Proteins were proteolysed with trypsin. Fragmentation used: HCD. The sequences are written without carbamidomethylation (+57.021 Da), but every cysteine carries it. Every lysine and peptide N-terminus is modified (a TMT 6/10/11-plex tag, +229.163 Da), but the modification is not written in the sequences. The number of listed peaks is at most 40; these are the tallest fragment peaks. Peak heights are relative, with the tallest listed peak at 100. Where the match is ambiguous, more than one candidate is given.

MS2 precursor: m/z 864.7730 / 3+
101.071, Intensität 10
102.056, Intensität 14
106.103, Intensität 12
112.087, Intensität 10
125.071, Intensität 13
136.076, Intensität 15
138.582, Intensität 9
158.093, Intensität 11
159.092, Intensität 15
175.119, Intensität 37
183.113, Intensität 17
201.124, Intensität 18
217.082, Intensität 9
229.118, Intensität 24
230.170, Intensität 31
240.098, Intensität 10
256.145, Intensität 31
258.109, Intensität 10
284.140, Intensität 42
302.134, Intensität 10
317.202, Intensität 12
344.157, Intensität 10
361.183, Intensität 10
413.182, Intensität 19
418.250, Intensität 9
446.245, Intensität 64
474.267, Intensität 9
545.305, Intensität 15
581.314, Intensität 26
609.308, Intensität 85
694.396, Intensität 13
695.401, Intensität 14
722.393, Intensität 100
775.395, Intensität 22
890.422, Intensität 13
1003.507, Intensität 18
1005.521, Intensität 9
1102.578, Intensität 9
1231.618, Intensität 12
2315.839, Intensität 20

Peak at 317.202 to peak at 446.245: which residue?
Delta = 129.043; match: glutamate (E) (residue mass 129.043).

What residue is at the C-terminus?
Arginine (R).

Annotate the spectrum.
722.39 [b_4] | 609.31 [b_3] | 446.25 [b_2] | 284.14 [int. PW] | 175.12 [y_1] | 256.15 [int. PW-CO] | 230.17 [tag ion] | 581.31 [a_3] | 229.12 [int. VE] | 775.40 [y_7] | 413.18 [int. PWE] | 1003.51 [y_9] | 201.12 [int. VE-CO] | 159.09 [imm. W] | 136.08 [imm. Y] | 545.31 [y_5] | 102.06 [imm. E] | 694.40 [a_4] | 890.42 [y_8] | 317.20 [b_1] | 1231.62 [y_11] | 158.09 [y_1-NH3] | 258.11 [int. EQ] | 240.10 [int. EQ-H2O] | 302.13 [int. TEA] | 344.16 [y_3-NH3] | 361.18 [y_3] | 101.07 [imm. Q] | 112.09 [imm. R-NH3] | 474.27 [y_4] | 217.08 [int. DT] | 418.25 [a_2] | 1102.58 [y_10] | 1005.52 [b_6]

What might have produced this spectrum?
#1 SEYLPWEQVEVLDTEALGER (0.99)